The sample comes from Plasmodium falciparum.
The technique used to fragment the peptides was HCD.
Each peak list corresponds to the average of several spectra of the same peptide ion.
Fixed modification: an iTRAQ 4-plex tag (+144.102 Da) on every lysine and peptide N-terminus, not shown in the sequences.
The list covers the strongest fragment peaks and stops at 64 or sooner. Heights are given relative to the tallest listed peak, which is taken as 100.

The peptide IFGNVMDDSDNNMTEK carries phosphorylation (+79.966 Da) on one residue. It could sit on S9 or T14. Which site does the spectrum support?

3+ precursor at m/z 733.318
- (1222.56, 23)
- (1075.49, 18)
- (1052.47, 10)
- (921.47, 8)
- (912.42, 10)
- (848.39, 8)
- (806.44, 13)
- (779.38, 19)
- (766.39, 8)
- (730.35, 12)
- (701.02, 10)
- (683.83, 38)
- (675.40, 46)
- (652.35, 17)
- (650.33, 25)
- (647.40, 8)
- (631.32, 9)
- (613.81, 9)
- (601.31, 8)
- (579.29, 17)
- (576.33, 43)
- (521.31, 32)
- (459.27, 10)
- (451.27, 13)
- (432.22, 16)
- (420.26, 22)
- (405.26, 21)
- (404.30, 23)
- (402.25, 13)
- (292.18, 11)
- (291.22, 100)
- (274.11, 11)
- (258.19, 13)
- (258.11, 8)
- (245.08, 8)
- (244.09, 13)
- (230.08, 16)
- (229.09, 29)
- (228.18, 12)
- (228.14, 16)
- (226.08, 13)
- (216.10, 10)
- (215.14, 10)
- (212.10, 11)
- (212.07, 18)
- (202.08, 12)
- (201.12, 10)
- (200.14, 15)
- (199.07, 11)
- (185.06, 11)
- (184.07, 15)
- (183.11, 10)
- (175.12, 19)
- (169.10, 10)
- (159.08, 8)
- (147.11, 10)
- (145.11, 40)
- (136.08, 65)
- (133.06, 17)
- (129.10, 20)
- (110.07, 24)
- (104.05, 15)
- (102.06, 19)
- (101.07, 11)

Position of the modification: S9. Written out: IFGNVMDDS(ph)DNNMTEK. There is a fit between y3+ at 521.31, y4+ at 652.35 and y5+ at 766.39 and S9, and none between y3+ at 521.31, y4+ at 652.35 and y5+ at 766.39 and T14.

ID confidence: 99%
Peak identities: 291.22 = y1+; 675.40 = b5+; 576.33 = b4+; 145.11 = whole tag; 521.31 = y3+; 420.26 = y2+; 405.26 = b2+; 102.06 = E immonium; 652.35 = y4+; 104.05 = M immonium; 806.44 = b6+; 402.25 = y2-H2O+; 258.19 = b1+; 766.39 = y5+; 921.47 = b7+; 647.40 = a5+